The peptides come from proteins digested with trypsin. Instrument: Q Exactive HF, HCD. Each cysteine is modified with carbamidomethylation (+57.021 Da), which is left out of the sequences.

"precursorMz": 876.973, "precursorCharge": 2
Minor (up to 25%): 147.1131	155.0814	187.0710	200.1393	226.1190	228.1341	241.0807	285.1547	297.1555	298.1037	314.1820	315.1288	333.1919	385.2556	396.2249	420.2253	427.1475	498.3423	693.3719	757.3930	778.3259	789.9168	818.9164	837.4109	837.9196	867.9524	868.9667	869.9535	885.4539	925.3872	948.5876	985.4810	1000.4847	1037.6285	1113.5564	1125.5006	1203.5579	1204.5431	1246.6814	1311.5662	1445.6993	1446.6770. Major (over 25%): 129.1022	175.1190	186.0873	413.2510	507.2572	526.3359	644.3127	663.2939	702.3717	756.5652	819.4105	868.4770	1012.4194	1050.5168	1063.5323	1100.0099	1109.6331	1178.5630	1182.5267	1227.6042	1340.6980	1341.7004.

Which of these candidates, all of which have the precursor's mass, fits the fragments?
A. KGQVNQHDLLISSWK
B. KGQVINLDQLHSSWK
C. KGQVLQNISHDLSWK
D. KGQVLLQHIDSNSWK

KGQVINLDQLHSSWK, labeled B. Matching the b and y ions to the spectrum gives 8 for A, 17 for B, 8 for C and 8 for D.

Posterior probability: 99%
Peak assignments: 147.11 = y1 +K; 333.19 = y2 +W; 420.23 = y3 +S; 507.26 = y4 +S; 644.31 = y5 +H; 757.39 = y6 +L; 885.45 = y7 +Q; 1000.48 = y8 +D; 1113.56 = y9 +L; 1227.60 = y10 +N; 1340.70 = y11 +I; 314.18 = b3 +KGQ; 413.25 = b4 +V; 526.34 = b5 +I; 868.48 = b8 +NLD; 1109.63 = b10 +QL; 1246.68 = b11 +H; 129.10 = y1-H2O; 297.16 = b3-NH3; 396.22 = b4-NH3; 702.37 = b13-NH3++; 385.26 = a4; 498.34 = a5; 867.95 = precursor-H2O++; 285.15 = int(GQV); 1341.70 = y11 iso1